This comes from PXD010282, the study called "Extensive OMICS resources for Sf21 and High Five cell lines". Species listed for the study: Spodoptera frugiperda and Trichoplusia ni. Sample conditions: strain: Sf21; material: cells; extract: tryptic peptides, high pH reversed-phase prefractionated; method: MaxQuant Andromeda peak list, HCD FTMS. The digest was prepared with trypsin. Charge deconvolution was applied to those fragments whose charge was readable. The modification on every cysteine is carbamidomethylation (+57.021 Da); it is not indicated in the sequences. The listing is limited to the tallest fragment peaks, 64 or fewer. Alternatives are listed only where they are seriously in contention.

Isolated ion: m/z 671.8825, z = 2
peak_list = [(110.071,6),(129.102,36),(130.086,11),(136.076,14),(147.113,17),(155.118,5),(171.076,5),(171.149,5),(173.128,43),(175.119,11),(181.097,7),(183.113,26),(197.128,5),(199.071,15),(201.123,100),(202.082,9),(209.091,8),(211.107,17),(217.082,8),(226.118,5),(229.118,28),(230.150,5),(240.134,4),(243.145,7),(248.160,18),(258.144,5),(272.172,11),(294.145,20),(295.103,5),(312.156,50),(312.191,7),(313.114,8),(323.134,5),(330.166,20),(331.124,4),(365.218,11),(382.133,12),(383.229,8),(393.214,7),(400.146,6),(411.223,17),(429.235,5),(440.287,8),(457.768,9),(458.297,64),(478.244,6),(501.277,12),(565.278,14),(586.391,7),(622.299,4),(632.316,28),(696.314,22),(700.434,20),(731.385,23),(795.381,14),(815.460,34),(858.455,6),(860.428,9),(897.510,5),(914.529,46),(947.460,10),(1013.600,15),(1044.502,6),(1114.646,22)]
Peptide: EVTVVDNKPLTK, 99%
Mass error: +0.0 ppm
Intensity explained: 57%
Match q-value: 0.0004
Protein match: Muscle-specific protein 300 kDa isoform X1 (LOC118265080, A0A9R0F4L3)
Position in protein: 9760-9771
Taxon: Spodoptera frugiperda
Fragment annotation: 129.102 is y1-H2O, 130.086 is y1-NH3, 147.113 is y1, 201.123 is a2, 211.107 is b2-H2O, 229.118 is b2, 230.150 is y2-H2O, 243.145 is internal NK, 248.160 is y2, 312.156 is b3-H2O, 312.191 is internal PLT, 330.166 is b3, 411.223 is b4-H2O, 429.235 is b4, 440.287 is y4-H2O, 457.768 is y8²⁺, 458.297 is y4, 586.391 is y5, 700.434 is y6, 815.460 is y7, 897.510 is y8-NH3, 914.529 is y8, 1013.600 is y9, 1114.646 is y10